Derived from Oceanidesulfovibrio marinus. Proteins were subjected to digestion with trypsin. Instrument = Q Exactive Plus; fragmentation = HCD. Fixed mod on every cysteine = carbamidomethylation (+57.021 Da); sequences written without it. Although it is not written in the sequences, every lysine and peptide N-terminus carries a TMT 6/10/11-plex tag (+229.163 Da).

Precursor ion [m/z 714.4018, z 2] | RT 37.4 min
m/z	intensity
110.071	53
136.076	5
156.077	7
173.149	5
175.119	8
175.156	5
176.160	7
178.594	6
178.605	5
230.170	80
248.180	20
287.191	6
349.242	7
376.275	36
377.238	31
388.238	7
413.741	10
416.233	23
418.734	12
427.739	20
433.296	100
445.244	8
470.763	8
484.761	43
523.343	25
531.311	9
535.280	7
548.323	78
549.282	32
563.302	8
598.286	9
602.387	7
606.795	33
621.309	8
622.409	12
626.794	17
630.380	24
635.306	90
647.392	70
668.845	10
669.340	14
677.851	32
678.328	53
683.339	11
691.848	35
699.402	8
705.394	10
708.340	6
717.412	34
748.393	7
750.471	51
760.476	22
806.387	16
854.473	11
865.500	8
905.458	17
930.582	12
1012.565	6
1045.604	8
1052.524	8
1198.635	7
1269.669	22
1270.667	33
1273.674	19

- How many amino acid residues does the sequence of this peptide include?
  9 amino acid residues.

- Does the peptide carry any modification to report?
  None.

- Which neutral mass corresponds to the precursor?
  1426.789 Da, which is the difference m/z − 1.00728 multiplied by 2.

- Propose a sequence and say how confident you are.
  1. GEFDGAVFK [0.99]

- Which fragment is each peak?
  230.170: tag ion, 287.191: b1, 376.275: y1, 388.238: a2, 416.233: b2, 523.343: y2, 563.302: b3, 622.409: y3, 678.328: b4, 705.394: parent-H2O++, 750.471: y5, 806.387: b6, 865.500: y6, 905.458: b7, 1012.565: y7, 1052.524: b8

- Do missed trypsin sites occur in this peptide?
  No site was missed.